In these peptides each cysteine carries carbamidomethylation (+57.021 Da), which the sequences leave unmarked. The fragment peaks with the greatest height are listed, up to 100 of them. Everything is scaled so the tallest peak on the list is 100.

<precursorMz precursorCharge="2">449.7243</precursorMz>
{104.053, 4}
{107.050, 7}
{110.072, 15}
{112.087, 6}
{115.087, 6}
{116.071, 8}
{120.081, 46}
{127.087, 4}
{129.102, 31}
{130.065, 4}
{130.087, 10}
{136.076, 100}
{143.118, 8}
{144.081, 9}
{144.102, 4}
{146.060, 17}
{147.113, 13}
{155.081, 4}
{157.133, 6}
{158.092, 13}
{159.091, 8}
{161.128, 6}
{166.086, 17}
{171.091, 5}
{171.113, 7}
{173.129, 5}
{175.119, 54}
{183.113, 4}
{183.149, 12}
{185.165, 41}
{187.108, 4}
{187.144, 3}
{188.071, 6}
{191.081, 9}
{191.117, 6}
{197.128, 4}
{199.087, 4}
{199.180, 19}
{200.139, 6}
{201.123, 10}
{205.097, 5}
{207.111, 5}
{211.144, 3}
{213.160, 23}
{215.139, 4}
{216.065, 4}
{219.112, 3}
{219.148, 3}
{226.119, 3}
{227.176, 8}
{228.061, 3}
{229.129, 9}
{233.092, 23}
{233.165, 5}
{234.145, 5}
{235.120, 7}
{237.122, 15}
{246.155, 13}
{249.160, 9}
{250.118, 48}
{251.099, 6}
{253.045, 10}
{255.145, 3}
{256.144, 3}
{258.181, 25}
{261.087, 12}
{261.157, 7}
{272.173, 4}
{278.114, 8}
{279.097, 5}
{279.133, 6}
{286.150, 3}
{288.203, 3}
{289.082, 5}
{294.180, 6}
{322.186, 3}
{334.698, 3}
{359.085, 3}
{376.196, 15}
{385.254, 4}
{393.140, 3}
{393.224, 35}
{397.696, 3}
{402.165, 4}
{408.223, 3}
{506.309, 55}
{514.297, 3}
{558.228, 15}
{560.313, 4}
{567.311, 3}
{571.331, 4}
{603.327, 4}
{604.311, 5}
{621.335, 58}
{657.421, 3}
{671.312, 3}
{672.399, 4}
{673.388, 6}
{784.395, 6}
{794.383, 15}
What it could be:
1. NYDIFAR (0.99)
Mods: none | Precursor mass error: -0.5 ppm | Measured neutral mass: 897.434 Da | Stretches of unproven order: none
Ion assignments: 175.119 is y1 | 246.155 is y2 | 393.224 is y3 | 506.309 is y4 | 621.335 is y5 | 784.395 is y6 | 278.114 is b2 | 393.140 is b3 | 158.092 is y1-NH3 | 229.129 is y2-NH3 | 376.196 is y3-NH3 | 603.327 is y5-H2O | 604.311 is y5-NH3 | 261.087 is b2-NH3 | 250.118 is a2 | 191.117 is FA-CO internal | 219.112 is FA internal | 233.165 is IF-CO internal | 261.157 is IF internal | 279.097 is YD internal | 112.087 is R-NH3 immonium | 120.081 is F immonium | 136.076 is Y immonium

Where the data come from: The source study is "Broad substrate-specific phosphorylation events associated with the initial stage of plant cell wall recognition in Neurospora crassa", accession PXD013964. The biological material was derived from Neurospora crassa. The sample: strain: FGSC 2489; genotype: wild type; medium: Vogel's salts, pre-grown on 2% sucrose; treatment: glucomannodextrins; dose: 2 mM; time: 2 minute. Protease: trypsin. The data come from Q Exactive.